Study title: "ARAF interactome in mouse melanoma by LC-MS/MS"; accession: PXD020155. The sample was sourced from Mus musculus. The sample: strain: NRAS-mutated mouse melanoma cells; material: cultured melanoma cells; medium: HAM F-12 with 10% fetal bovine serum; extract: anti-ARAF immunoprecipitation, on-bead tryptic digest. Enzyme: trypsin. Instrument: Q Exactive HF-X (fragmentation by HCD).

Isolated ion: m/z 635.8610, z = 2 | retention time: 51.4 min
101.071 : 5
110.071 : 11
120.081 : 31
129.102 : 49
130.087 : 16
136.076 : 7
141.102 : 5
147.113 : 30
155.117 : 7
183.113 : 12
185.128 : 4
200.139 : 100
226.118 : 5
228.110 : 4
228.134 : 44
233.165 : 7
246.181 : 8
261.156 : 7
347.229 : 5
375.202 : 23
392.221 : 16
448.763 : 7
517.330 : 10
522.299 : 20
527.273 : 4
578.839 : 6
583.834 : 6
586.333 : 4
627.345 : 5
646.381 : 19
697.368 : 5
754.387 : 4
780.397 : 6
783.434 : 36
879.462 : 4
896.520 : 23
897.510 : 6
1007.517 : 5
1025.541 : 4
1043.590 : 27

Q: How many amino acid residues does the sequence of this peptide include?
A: It contains 11 residues.

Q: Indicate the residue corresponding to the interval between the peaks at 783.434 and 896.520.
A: The interval measures 113.086 and matches leucine or isoleucine (L/I), residue mass 113.084.

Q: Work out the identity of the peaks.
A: y1 = 147.113 | y2 = 246.181 | y3 = 347.229 | y5 = 517.330 | y6 = 646.381 | y7 = 783.434 | y7++ = 392.221 | y8 = 896.520 | y8++ = 448.763 | y9 = 1043.590 | y9++ = 522.299 | y10++ = 578.839 | b2 = 228.134 | b3 = 375.202 | b6 = 754.387 | b9 = 1025.541 | y1-H2O = 129.102 | y1-NH3 = 130.087 | a2 = 200.139 | parent-NH3++ = 627.345 | imm H = 110.071 | imm F = 120.081

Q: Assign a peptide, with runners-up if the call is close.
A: NIFLHEGLTVK - 99%

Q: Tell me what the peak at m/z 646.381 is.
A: You are looking at y6 at m/z 646.381, which corresponds to the last 6 residues (EGLTVK), charge 1+.

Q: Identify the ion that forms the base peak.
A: m/z 200.139 is assigned as a2, that is, the first 2 residues (NI), charge 1+, minus CO.

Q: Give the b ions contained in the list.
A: b2, b3, b6 and b9.

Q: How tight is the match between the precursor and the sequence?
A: A theoretical m/z of 635.8613 puts the error at -0.5 ppm.